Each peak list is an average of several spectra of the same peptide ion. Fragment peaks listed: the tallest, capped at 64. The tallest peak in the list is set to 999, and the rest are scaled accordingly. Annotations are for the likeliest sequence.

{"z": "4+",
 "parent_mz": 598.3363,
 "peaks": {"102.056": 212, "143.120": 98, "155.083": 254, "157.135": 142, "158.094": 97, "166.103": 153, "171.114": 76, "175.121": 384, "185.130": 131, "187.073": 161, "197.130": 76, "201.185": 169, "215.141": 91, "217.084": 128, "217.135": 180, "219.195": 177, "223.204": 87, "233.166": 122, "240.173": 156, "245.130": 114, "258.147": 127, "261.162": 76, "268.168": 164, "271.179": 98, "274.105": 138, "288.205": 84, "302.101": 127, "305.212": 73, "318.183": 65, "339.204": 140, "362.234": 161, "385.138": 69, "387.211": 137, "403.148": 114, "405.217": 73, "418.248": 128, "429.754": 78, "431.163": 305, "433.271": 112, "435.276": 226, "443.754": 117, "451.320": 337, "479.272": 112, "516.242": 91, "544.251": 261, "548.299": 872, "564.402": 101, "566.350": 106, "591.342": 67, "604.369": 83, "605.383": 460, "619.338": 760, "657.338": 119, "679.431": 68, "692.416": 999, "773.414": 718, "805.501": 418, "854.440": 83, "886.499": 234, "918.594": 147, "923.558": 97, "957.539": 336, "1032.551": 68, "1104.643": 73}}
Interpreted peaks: y1 = 175.121 | y2 = 288.205 | y3 = 435.276 | y5 = 605.383 | y6 = 692.416 | y7 = 805.501 | y8 = 918.594 | y10 = 1104.643 | b1 = 362.234 | b2 = 433.271 | b3 = 548.299 | b4 = 619.338 | b6 = 773.414 | b7 = 886.499 | b8 = 957.539 | y1-NH3 = 158.094 | y2-NH3 = 271.179 | y3-NH3 = 418.248 | a4 = 591.342 | internal GI-CO = 143.120 | internal PG = 155.083 | internal IA-CO = 157.135 | internal GI = 171.114 | internal IA = 185.130 | internal AD = 187.073 | internal LT-H2O = 197.130 | internal LT = 215.141 | internal TD = 217.084 | internal IF-CO = 233.166 | internal LSG = 258.147 | internal IF = 261.162 | internal PGI = 268.168 | internal TDG = 274.105 | internal DGE = 302.101 | internal GIF = 318.183 | internal APGI = 339.204 | internal TDGE = 403.148 | internal SGIF = 405.217 | immonium E = 102.056 | cleaved tag = 305.212
Sequence: [iTRAQ8plex]-GADAPGIALTDGEILSGIFLR 99%
Chemical formula: C100[13C]7H176N27[15N]O33 | Theoretical neutral mass: 2389.3160 Da | Matched intensity: 73% | Cleavages seen: 15 of 20 | Source protein: Formate dehydrogenase-O major subunit (fdoG, P32176) | Location: 639-659 | Species: Escherichia coli

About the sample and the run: Organism: Escherichia coli. Fragmentation method: HCD.